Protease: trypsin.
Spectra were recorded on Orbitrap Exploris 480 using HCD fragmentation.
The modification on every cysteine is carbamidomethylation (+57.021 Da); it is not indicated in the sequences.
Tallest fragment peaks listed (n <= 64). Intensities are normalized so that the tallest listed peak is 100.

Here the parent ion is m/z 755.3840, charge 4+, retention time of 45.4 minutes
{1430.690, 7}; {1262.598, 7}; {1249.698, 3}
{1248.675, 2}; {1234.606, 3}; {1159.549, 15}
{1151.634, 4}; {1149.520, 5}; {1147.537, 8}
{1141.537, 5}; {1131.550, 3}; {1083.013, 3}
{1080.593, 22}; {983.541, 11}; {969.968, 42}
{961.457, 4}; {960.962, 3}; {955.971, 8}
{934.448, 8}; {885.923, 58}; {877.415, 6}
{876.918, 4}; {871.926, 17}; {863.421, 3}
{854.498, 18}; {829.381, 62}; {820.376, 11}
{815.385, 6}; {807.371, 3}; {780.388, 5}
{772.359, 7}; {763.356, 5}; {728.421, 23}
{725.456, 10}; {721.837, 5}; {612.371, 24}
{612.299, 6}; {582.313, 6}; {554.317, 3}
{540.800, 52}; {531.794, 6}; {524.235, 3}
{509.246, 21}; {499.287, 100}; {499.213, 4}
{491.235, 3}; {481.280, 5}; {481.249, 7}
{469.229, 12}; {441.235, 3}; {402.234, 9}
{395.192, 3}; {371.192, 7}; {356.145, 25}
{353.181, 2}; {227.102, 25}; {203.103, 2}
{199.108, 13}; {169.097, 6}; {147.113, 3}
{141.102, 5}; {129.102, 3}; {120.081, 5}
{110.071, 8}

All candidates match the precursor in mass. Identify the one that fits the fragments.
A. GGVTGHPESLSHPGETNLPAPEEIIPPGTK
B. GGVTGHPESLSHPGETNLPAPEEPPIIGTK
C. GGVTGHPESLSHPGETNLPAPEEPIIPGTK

A, GGVTGHPESLSHPGETNLPAPEEIIPPGTK.

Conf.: 0.99
Interpreted peaks:
499.287  y5
829.381  b17²⁺
885.923  b18²⁺
540.800  y10²⁺
969.968  b20²⁺
227.102  PE internal
356.145  PEE internal
612.371  y6
1080.593  y10
509.246  b6
854.498  y8
1159.549  b12
199.108  PE-CO internal
469.229  PEEI internal
983.541  y9
820.376  b17-H2O²⁺
725.456  y7
402.234  y4
934.448  b19²⁺
110.071  imm(H)
1147.537  b23²⁺
481.249  a6
772.359  b16²⁺
612.299  PGETNL internal
531.794  y10-H2O²⁺
582.313  PEEII internal
169.097  PA internal
877.415  b18-NH3²⁺
141.102  PA-CO internal
721.837  b15²⁺
481.280  y5-H2O
763.356  b16-H2O²⁺
1141.537  b12-H2O
876.918  b18-H2O²⁺
1151.634  y11
961.457  b20-NH3²⁺
499.213  PGETN internal
1083.013  b22²⁺
129.102  y1-H2O
524.235  PAPEE internal
147.113  y1
395.192  PAPE internal
1131.550  a12
491.235  b6-H2O
960.962  b20-H2O²⁺
1248.675  y12
353.181  PPGT internal